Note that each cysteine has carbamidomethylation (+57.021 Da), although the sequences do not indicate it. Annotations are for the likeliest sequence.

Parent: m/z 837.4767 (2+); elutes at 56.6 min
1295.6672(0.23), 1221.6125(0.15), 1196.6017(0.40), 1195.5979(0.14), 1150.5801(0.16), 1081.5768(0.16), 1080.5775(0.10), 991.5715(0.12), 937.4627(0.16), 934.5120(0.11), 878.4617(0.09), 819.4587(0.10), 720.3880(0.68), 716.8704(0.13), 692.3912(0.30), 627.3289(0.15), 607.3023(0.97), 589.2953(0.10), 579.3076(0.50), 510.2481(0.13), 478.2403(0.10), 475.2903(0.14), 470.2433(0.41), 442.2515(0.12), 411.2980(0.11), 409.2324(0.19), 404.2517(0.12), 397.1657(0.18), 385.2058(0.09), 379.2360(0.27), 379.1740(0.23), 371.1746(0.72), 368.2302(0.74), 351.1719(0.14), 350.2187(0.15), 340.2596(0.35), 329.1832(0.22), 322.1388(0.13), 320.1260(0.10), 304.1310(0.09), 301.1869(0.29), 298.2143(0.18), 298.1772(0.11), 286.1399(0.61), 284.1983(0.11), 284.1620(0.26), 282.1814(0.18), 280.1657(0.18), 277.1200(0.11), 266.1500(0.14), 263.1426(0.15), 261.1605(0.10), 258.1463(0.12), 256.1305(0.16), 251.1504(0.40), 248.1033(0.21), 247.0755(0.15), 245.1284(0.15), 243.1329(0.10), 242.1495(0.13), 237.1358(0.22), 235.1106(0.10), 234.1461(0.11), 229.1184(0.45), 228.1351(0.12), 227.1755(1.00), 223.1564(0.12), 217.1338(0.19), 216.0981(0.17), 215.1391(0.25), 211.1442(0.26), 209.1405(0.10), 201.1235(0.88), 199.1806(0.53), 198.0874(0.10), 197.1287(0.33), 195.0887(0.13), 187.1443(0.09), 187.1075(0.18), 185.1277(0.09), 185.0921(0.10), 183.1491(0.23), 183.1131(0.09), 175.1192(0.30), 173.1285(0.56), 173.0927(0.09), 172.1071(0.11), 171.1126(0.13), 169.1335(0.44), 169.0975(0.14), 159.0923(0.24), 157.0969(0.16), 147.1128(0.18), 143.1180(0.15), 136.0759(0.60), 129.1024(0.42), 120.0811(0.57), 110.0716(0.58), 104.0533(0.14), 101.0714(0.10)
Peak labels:
mz,ion
147.11,y1
234.15,y2
404.25,y4
475.29,y5
937.46,y9
1150.58,y12
1221.61,y13
227.18,b2
340.26,b3
129.10,y1-H2O
199.18,a2
120.08,F immonium
Best match: ILIIAGGVGEFEAGISK - probable
Mods: none | Theoretical neutral mass: 1672.9400 Da | Precursor error: -0.7 ppm | Matched intensity: 16% | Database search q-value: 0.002 | Measured neutral mass: 1672.939 Da | Termini: one end was not made by the enzyme | Residues whose order the peaks leave open: G6-V8, G9-E12, G14-I15

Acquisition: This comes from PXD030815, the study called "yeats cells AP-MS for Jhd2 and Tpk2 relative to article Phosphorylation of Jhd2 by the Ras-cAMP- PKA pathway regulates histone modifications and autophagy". The sample comes from Saccharomyces cerevisiae. Experimental condition: material: affinity-purified protein complexes from cell lysate; medium: YPD rich medium; time: grown to OD600 1.0; extract: anti-FLAG or IgG bead affinity purification, on-bead trypsin digest. Cleaved with trypsin. Recorded with HCD fragmentation (instrument: Q Exactive HF).